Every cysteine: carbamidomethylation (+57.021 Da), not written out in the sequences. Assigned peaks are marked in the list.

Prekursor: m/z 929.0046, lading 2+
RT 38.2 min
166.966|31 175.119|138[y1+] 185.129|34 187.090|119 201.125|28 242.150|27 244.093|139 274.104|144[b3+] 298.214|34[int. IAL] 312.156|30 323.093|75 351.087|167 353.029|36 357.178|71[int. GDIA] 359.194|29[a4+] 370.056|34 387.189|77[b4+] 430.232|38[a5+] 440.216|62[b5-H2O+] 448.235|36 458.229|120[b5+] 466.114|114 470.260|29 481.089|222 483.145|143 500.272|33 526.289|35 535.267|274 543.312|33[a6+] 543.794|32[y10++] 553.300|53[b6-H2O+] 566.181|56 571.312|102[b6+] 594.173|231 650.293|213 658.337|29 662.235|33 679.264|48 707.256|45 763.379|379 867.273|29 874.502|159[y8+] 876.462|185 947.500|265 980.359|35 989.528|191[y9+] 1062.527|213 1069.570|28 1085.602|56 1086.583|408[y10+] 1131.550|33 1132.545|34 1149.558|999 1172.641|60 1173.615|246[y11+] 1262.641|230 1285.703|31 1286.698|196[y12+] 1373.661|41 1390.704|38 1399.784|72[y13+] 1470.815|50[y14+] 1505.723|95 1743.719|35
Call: TGDIALLSPN(deam)GSLTIIDR, 0.98
Elemental formula: C80H137N21O29 | Calculated mass: 1855.9891 Da | Bond coverage: 9 of 17 | Residues whose order the peaks leave open: T1-D3, G11-D17

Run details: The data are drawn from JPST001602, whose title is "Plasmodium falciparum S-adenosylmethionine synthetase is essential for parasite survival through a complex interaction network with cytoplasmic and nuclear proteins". Sample conditions: organism: Plasmodium falciparum; strain: NF54; extract: streptavidin pull-down of biotinylated proteins; method: nanoLC-MS/MS Orbitrap Exploris 480 DDA positive mode. The sample was digested using trypsin. For these spectra the fragmentation method was HCD.